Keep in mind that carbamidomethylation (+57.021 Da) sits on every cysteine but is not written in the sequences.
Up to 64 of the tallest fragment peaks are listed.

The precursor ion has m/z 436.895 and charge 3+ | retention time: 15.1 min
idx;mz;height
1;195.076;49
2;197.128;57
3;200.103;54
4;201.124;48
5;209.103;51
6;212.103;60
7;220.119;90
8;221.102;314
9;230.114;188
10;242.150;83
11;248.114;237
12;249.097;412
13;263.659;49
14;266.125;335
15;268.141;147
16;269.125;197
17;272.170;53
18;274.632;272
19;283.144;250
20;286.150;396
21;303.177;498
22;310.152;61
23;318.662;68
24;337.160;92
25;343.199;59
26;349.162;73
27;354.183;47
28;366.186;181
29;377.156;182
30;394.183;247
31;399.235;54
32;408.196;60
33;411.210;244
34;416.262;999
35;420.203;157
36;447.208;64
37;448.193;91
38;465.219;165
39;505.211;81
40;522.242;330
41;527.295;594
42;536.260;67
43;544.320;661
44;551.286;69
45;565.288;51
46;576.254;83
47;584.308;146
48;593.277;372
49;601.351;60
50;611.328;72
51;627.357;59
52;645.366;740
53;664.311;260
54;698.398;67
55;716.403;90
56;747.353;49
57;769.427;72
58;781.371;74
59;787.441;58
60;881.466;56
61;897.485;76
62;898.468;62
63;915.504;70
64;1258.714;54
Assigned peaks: 303.177 y2+; 416.262 y3+; 544.320 y4+; 645.366 y5+; 716.403 y6+; 787.441 y7+; 915.504 y8+; 394.183 b4+; 522.242 b5+; 593.277 b6+; 664.311 b7+; 286.150 y2-NH3+; 399.235 y3-NH3+; 527.295 y4-NH3+; 627.357 y5-H2O+; 698.398 y6-H2O+; 769.427 y7-H2O+; 897.485 y8-H2O+; 898.468 y8-NH3+; 377.156 b4-NH3+; 505.211 b5-NH3+; 576.254 b6-NH3+; 747.353 b8-H2O+; 366.186 a4+; 200.103 AQ internal; 212.103 TQ-H2O internal; 230.114 TQ internal; 242.150 QL internal; 266.125 QH internal; 337.160 AQH internal; 343.199 TQL internal; 408.196 HQAA internal; 465.219 AQHQ internal
Best hit: GAQHQAATQLQR
Assignment confidence: 85%
Alternative assignments: GAHQQAATQLQR, 5%
Elemental formula: C53H89N21O18 | Explained intensity: 67% | From protein: Uncharacterized protein (LMXM_31_3150, E9B398) | Protein positions: 759-770 | Protein's organism: Leishmania mexicana | Neutral mass: 1307.663 Da

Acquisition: The biological material was derived from Leishmania mexicana MHOM/GT/2001/U1103. Promastigotes extracted with 1% octylglucoside, then 1M NaCl; flagellar skeletons purified by sucrose gradient centrifugation; FASP tryptic digestion; LC-MS/MS on Q Exactive; label-free quantitation (SINQ). Conditions of this sample: strain: MHOM/GT/2001/U1103 Cas9 T7; material: flagellar skeletons (axonemes) of promastigotes; genotype: parental (Cas9 T7); extract: detergent- and salt-insoluble flagellar skeleton fraction. The peptides result from digestion with trypsin. Acquired on Q Exactive with HCD.